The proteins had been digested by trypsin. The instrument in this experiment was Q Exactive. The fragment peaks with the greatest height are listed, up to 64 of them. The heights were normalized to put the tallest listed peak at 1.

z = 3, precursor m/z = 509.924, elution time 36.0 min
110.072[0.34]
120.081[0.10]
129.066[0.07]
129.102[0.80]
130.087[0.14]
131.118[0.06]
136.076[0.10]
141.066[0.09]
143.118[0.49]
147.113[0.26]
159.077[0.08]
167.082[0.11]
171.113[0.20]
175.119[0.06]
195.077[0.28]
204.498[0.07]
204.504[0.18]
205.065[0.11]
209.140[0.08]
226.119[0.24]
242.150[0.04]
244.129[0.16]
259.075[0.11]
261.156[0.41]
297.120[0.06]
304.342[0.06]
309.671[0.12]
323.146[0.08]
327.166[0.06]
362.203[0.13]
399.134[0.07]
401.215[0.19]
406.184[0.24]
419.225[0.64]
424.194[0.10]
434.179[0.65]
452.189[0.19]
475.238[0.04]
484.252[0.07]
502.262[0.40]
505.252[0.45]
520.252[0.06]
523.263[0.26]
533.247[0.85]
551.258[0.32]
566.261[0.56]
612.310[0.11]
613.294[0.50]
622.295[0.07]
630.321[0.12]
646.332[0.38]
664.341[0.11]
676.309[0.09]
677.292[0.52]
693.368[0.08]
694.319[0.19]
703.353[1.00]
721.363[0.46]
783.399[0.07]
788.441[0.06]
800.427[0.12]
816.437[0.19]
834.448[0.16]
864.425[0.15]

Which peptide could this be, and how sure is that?
#1 EGQHVIGLQM(+15.99)GTNK [99%]

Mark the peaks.
110.072 [immonium H] | 129.102 [y1-H2O] | 130.087 [y1-NH3] | 143.118 [internal IG-CO] | 147.113 [y1] | 159.077 [a2] | 171.113 [internal IG] | 205.065 [internal M(+15.99)G] | 242.150 [internal LQ] | 244.129 [y2-NH3] | 261.156 [y2] | 297.120 [b3-H2O] | 323.146 [internal GQH] | 362.203 [y3] | 401.215 [y4-H2O] | 419.225 [y4] | 424.194 [a4] | 434.179 [b4-H2O] | 452.189 [b4] | 502.262 [y5-CH4SO] | 523.263 [a5] | 533.247 [b5-H2O] | 551.258 [b5] | 566.261 [y5] | 630.321 [y6-CH4SO] | 646.332 [b6-H2O] | 664.341 [b6] | 676.309 [y6-H2O] | 677.292 [y6-NH3] | 693.368 [a7] | 694.319 [y6] | 703.353 [b7-H2O] | 721.363 [b7] | 800.427 [y8-CH4SO] | 816.437 [b8-H2O] | 834.448 [b8] | 864.425 [y8]